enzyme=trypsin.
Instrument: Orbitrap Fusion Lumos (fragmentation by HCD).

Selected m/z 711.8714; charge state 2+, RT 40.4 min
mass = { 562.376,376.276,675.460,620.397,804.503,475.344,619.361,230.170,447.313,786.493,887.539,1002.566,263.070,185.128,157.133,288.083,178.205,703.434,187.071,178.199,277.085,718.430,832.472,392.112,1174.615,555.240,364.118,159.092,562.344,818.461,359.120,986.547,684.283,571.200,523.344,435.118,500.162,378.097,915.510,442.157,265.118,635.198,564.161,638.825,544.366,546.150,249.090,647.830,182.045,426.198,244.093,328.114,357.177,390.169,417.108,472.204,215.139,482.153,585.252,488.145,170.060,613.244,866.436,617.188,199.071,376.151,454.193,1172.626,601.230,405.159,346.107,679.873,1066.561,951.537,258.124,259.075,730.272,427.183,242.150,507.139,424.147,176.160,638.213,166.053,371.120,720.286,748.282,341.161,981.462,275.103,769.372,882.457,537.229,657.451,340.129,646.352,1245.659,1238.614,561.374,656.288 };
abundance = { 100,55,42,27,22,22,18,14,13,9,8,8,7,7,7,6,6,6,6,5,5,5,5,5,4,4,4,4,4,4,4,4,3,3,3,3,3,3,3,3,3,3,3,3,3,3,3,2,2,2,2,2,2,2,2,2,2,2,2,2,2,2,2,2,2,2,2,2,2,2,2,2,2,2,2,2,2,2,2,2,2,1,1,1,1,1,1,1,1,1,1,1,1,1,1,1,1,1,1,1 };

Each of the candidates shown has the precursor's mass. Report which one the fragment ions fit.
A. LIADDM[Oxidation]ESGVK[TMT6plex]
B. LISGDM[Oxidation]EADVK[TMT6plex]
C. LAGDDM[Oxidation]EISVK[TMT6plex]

C, which is LAGDDM[Oxidation]EISVK[TMT6plex].

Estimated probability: 0.99
Identified fragments: 376.28 -> y(1) | 475.34 -> y(2) | 562.38 -> y(3) | 675.46 -> y(4) | 804.50 -> y(5) | 951.54 -> y(6) | 1066.56 -> y(7) | 1238.61 -> y(9) | 185.13 -> b(2) | 242.15 -> b(3) | 357.18 -> b(4) | 472.20 -> b(5) | 748.28 -> b(7) | 544.37 -> y(3)-H2O | 657.45 -> y(4)-H2O | 786.49 -> y(5)-H2O | 887.54 -> y(6)-CH4SO | 1002.57 -> y(7)-CH4SO | 1174.62 -> y(9)-CH4SO | 1245.66 -> y(10)-CH4SO | 454.19 -> b(5)-H2O | 555.24 -> b(6)-CH4SO | 601.23 -> b(6)-H2O | 684.28 -> b(7)-CH4SO | 730.27 -> b(7)-H2O | 157.13 -> a(2) | 720.29 -> a(7) | 679.87 -> prec-CH4SO²⁺ | 244.09 -> internal-AGD | 249.09 -> internal-M[Oxidation]E-CO | 259.08 -> internal-M[Oxidation]E-H2O | 263.07 -> internal-DM[Oxidation] | 277.09 -> internal-M[Oxidation]E | 288.08 -> internal-GDD | 359.12 -> internal-AGDD | 378.10 -> internal-DDM[Oxidation] | 390.17 -> internal-M[Oxidation]EI | 392.11 -> internal-DM[Oxidation]E | 435.12 -> internal-GDDM[Oxidation] | 507.14 -> internal-DDM[Oxidation]E | 230.17 -> whole tag